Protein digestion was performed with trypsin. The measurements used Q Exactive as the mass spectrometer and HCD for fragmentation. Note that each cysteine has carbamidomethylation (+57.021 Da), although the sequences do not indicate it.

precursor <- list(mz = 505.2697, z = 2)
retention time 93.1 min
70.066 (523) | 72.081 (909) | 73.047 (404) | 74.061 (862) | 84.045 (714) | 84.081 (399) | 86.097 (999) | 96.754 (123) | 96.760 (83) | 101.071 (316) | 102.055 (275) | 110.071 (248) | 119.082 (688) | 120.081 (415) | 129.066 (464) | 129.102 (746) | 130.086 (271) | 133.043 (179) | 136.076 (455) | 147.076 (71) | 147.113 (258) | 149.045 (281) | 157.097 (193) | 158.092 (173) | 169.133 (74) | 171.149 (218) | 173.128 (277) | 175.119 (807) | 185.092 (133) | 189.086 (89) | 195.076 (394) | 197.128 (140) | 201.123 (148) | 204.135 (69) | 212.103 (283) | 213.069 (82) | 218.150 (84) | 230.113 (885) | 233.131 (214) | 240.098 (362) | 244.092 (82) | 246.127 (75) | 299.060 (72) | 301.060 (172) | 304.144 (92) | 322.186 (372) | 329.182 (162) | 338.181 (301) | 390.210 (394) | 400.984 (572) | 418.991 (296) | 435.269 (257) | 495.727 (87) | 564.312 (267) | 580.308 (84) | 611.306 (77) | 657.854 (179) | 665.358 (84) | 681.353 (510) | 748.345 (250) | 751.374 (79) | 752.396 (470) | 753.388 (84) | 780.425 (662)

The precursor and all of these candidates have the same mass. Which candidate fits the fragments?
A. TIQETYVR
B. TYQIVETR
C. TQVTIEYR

Candidate C, TQVTIEYR. Matches among the b and y ions: 1 for A, 1 for B and 7 for C.

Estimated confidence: firm
Matched peaks:
- immonium L/I, 86.097
- immonium V, 72.081
- b2, 230.113
- a1, 74.061
- y1, 175.119
- immonium E-H2O, 84.045
- y6, 780.425
- y5, 681.353
- immonium Y, 136.076
- immonium Q, 101.071
- y2, 338.181
- b2-H2O, 212.103
- immonium E, 102.055
- y1-NH3, 158.092
- b3, 329.182
- y4, 580.308